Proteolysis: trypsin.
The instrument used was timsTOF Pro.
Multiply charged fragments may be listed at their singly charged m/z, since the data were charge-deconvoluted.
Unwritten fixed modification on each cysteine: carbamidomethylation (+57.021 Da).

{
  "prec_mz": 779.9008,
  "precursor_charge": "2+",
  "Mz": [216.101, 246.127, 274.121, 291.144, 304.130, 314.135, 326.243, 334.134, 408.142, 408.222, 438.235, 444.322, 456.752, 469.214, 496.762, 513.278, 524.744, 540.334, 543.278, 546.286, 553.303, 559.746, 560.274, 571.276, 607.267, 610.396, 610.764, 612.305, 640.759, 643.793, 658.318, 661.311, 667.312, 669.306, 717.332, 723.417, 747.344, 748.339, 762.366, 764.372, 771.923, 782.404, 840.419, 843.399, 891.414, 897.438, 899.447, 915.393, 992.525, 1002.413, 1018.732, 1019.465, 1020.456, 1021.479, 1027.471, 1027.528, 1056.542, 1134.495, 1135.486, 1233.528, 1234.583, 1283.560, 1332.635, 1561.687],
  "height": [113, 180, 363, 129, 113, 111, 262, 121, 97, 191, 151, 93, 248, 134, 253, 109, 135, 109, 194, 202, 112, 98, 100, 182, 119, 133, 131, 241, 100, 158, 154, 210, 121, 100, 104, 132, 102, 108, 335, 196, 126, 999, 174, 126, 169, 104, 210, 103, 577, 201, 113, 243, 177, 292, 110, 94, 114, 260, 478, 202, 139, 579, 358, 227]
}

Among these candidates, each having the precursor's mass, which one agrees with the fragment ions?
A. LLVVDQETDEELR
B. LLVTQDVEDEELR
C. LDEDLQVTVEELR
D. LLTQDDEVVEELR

Answer A: LLVVDQETDEELR. For the b and y ions, the match counts are 9 for A, 4 for B, 1 for C and 2 for D.

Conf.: 0.99
Annotated peaks:
b(3): 326.243
b(5): 540.334
y(4): 546.286
y(5): 661.311
y(6): 762.366
y(7): 891.414
y(8): 1019.465
y(9): 1134.495
y(11): 1332.635